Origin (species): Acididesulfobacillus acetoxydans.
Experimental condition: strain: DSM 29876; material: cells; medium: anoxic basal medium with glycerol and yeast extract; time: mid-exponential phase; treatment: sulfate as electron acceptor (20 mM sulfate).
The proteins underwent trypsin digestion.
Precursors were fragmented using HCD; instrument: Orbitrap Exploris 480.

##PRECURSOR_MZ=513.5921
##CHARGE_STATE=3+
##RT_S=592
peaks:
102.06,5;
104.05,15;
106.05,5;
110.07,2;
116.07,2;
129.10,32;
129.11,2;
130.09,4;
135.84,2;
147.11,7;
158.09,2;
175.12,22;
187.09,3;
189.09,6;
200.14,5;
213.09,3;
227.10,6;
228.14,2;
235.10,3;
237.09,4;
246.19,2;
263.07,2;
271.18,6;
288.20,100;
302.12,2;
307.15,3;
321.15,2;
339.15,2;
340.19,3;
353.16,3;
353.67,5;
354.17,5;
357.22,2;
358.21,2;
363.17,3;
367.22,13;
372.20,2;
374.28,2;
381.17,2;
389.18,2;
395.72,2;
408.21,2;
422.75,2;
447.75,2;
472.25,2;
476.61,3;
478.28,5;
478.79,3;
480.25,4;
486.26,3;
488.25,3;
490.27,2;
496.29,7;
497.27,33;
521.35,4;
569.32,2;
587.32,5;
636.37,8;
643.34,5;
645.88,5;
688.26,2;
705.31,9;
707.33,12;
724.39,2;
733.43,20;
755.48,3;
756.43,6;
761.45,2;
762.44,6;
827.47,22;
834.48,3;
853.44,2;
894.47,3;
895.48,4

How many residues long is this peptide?
Length: 13 residues.

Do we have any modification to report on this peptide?
Yes, list oxidation on M1.

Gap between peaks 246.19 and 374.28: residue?
The interval measures 128.09 and matches lysine (K), residue mass 128.09.

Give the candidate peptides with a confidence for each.
M(ox)DKQGETPDFKVK (99%)

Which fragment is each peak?
102.06: imm. E
104.05: imm. M
129.10: y1-H2O
130.09: y1-NH3
147.11: y1
246.19: y2
263.07: b2
358.21: y6-H2O++
363.17: a3
367.22: y6++
374.28: y3
521.35: y4
636.37: y5
688.26: b6-NH3
733.43: y6
834.48: y7